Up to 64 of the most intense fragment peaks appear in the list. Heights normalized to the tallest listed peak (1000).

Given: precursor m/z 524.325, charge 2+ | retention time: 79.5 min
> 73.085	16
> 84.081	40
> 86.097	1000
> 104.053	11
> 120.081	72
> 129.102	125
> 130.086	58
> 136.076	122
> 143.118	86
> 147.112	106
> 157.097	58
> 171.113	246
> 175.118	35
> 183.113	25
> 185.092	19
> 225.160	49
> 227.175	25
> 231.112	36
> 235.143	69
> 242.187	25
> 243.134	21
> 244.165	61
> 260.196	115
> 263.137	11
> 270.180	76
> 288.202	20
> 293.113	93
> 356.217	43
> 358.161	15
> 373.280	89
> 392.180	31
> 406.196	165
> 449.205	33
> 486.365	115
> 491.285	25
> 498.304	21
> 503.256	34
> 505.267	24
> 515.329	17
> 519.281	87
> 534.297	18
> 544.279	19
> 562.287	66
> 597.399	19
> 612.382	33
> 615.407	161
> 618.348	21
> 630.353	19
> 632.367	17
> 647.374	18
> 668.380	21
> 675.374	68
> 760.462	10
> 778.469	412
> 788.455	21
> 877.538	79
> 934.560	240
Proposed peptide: LGVYELLLK, 99%
Molecular formula: C51H86N10O13; Monoisotopic mass: 1046.6376 Da; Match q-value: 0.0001; From protein: Inter-alpha-trypsin inhibitor heavy chain H4 (ITIH4, Q14624); Species: Homo sapiens; Stretches of unproven order: none
Assignments:
ion	m/z
immonium K-NH3	84.081
immonium L/I	86.097
y1-H2O	129.102
y1-NH3	130.086
immonium Y	136.076
a2	143.118
y1	147.112
internal GV	157.097
b2	171.113
internal LL	227.175
internal VY-CO	235.143
a3	242.187
internal EL	243.134
y2	260.196
internal VY	263.137
b3	270.180
internal YE	293.113
internal ELL	356.217
y3	373.280
internal VYE	392.180
internal YEL	406.196
internal GVYE	449.205
y4	486.365
internal VYEL	505.267
internal YELL	519.281
b5-H2O	544.279
b5	562.287
y5-H2O	597.399
y5	615.407
a6	647.374
b6	675.374
y6-H2O	760.462
y6	778.469
b7	788.455
y7	877.538
y8	934.560

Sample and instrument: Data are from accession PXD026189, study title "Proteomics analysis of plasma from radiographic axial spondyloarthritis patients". Sample organism: Homo sapiens. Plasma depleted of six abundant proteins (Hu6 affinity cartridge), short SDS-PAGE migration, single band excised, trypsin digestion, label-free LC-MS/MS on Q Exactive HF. Experimental condition: material: depleted plasma; treatment: adalimumab; clinical group: axial spondyloarthritis, non-responder. Enzymatic digestion was performed using trypsin. The experiment used Q Exactive HF as its mass spectrometer.